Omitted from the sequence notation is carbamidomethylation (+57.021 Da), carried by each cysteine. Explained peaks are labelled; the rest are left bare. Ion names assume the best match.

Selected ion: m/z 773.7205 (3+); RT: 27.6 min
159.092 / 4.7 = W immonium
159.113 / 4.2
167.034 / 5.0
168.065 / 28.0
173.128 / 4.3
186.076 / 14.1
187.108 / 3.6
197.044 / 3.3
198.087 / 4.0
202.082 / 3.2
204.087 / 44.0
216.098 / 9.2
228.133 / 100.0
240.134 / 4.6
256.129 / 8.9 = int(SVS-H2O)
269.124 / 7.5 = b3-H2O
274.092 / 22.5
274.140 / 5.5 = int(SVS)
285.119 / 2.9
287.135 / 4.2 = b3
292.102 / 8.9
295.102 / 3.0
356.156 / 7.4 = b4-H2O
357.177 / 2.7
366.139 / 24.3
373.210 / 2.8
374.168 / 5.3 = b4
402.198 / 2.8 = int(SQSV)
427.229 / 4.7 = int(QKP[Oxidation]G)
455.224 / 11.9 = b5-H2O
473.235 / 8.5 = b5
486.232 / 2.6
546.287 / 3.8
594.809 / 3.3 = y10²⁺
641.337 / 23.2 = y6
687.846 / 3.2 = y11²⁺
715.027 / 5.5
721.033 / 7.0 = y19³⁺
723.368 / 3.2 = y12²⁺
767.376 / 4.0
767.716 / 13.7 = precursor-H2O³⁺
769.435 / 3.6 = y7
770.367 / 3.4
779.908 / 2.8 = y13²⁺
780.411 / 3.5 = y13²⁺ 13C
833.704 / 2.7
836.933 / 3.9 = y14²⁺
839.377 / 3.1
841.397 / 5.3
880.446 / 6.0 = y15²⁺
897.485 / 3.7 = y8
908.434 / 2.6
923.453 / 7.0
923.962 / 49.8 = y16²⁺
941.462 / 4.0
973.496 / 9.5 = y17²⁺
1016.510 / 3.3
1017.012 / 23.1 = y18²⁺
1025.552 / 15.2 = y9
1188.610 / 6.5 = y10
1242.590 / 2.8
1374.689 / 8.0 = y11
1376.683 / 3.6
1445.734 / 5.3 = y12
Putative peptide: ASQSVSSNLAWYQQKP[Oxidation]GQAPR
Confidence in the match: likely
Runners-up: ASQSVSSNLAWYQQKPGQAP[Oxidation]R (unlikely)
The site of the modification is ambiguous.
Neutral mass: 2318.140 Da

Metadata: Conditions of this sample: material: serum. Proteolytic enzyme: trypsin. Fragmentation by HCD.